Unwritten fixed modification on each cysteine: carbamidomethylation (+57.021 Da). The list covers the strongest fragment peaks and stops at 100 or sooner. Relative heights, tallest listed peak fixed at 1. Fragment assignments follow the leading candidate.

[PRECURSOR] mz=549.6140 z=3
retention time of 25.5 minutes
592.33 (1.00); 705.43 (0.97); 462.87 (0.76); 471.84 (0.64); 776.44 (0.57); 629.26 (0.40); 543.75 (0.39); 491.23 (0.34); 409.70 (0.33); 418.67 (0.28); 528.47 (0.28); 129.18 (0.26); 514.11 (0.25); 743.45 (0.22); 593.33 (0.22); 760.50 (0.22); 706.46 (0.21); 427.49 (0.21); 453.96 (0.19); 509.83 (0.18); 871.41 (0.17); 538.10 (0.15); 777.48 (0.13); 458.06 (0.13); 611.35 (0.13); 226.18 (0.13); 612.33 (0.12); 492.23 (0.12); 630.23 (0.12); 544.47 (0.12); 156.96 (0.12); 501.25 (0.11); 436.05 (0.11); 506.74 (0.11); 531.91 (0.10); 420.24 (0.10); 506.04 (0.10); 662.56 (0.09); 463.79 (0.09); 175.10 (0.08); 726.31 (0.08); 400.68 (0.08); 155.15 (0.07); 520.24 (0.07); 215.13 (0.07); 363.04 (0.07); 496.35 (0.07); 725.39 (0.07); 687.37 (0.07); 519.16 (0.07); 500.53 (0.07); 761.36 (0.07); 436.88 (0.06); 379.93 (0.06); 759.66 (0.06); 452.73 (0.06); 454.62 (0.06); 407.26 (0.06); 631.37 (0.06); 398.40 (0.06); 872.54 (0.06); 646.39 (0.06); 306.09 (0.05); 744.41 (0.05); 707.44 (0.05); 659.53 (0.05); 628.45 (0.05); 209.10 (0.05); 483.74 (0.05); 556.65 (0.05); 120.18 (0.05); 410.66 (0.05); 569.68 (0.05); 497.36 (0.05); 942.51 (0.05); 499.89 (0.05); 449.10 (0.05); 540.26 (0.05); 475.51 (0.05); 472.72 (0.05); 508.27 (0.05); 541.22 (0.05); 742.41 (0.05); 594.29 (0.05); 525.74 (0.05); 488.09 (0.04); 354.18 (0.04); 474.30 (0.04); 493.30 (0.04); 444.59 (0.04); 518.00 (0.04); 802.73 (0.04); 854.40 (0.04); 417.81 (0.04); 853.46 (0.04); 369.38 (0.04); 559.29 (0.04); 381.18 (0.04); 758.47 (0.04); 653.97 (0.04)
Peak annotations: y1 +R (175.10), y2 +M (306.09), y3 +N (420.24), y4 +A (491.23), y5 +T (592.33), y6 +L (705.43), y7 +A (776.44), y8^2 +K (452.73), y9^2 +N (509.83), y13^3 (506.74), b5 (629.26), b6 +N (743.45), b7 +K (871.41), b8 +A (942.51), b8^2 (471.84), b9^2 +L (528.47), y6-H2O (687.37), b5-H2O (611.35), b6-NH3 (726.31), b7-H2O (853.46), b8-H2O^2 (462.87), b12-H2O^2 (662.56), a2 (215.13), precursor-H2O^3 (543.75), y4 13C (492.23), y5 13C (593.33), b5 13C (630.23), y6 13C (706.46), b6 13C (744.41), y7 13C (777.48), b7 13C (872.54)
Match: ELRDDNKALTANMR (confident)
PTMs: none
Calculated monoisotopic mass: 1645.8206 Da
Mass error: -0.3 ppm
Bond coverage: 10 of 13
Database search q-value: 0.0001
From protein: DNA starvation/stationary phase protection protein (KEC54_27210, A0A1P8QMF8)
Position in protein: 118-131
Neutral mass: 1645.820 Da
Residues whose order the peaks leave open: L2-D5

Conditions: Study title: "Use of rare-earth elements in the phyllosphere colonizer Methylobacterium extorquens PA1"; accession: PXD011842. Species sampled: Methylorubrum extorquens PA1. Conditions of this sample: strain: PA1; material: bacterial cells; setting: in planta (Arabidopsis thaliana phyllosphere). Proteolysis: trypsin. Instrument and fragmentation method: Orbitrap Fusion, HCD. Fragment m/z values are accurate only to about 0.5.